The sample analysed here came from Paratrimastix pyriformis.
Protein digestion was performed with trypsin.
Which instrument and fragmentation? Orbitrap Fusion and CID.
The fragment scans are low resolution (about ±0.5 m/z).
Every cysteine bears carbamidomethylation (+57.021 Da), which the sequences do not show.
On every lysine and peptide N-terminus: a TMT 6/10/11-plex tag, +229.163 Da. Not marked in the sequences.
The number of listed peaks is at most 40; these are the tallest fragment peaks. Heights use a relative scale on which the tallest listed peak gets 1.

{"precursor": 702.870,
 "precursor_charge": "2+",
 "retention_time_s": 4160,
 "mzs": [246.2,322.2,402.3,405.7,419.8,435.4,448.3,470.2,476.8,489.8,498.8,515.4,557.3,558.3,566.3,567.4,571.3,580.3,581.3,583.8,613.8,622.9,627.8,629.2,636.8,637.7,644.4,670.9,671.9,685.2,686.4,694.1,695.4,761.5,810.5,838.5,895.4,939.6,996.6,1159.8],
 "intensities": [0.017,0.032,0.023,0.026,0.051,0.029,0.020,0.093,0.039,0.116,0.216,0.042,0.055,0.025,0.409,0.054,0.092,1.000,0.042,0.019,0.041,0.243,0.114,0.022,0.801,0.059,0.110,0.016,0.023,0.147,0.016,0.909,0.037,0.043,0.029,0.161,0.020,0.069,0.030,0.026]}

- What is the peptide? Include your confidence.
  TALEGHTGYIN
Reliability: 0.99

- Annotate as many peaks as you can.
  246.2 is y2 | 402.3 is b2 | 448.3 is y4-18 | 470.2 is b7(2+) | 489.8 is b8-18(2+) | 498.8 is b8(2+) | 515.4 is b3 | 580.3 is b9(2+) | 636.8 is b10(2+) | 644.4 is b4 | 694.1 is precursor-18(2+) | 761.5 is y7 | 810.5 is a6 | 838.5 is b6 | 939.6 is b7 | 996.6 is b8 | 1159.8 is b9

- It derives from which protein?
  Guanine nucleotide-binding protein (PAPYR_234, A0ABQ8UVT2), residues 190 to 200.

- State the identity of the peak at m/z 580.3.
  That peak, m/z 580.3, is b9(2+): the first 9 residues (TALEGHTGY), charge 2+.

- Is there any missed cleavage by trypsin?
  There are none.

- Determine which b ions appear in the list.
  b2, b3, b4, b6, b7, b8, b9 and b10.